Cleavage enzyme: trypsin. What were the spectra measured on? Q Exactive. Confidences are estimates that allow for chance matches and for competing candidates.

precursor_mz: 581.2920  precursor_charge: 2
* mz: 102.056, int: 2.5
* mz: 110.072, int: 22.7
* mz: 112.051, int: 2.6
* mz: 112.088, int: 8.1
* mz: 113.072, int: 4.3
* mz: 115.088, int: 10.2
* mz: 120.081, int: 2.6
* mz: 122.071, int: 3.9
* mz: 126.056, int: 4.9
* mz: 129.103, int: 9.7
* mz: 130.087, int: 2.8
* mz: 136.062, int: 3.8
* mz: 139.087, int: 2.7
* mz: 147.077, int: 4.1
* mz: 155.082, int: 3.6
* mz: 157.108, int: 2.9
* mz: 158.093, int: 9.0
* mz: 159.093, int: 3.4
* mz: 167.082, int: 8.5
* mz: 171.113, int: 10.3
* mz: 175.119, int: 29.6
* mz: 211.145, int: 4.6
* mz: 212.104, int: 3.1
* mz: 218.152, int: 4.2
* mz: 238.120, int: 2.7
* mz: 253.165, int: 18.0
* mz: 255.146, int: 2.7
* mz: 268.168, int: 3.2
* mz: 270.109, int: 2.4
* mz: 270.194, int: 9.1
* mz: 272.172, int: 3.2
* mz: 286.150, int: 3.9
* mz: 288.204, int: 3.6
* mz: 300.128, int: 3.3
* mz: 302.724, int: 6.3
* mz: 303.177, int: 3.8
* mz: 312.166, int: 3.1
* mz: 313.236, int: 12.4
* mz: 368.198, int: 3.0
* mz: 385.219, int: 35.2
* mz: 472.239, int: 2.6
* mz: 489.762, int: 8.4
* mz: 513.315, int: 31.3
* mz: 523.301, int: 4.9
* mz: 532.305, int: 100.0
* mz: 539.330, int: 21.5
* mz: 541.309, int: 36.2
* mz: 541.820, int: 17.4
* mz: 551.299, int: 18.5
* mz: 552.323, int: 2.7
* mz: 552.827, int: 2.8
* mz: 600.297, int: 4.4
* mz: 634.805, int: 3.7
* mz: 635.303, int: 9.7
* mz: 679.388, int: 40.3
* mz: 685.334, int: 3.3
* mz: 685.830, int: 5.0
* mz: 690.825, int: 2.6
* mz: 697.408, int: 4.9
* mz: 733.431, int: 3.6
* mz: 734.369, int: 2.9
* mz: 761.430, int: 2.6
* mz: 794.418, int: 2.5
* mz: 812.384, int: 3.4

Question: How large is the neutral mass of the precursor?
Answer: A neutral mass of 1160.569 Da follows from (m/z − 1.00728) × 2.

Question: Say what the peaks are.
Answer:
532.31,parent-H3PO4^2+
679.39,y7-H3PO4
385.22,b3
513.32,y5
175.12,y1
551.30,b5-H3PO4
253.17,b2-NH3
171.11,internal LG
270.19,b2
158.09,y1-NH3
112.09,imm R-NH3
211.15,internal PL
286.15,y3-NH3
303.18,y3
268.17,internal PLG
157.11,y1-H2O
761.43,b7-H3PO4
794.42,y8-H3PO4

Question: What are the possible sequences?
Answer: {"LRDPS[+79.9663]PLGAR": "near certain, 99%"}

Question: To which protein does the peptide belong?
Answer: Inositol polyphosphate phosphatase (NCU03792, Q1K7H6), residues 54 to 63.

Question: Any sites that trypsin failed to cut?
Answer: Missed cleavage count: 1; located after R2.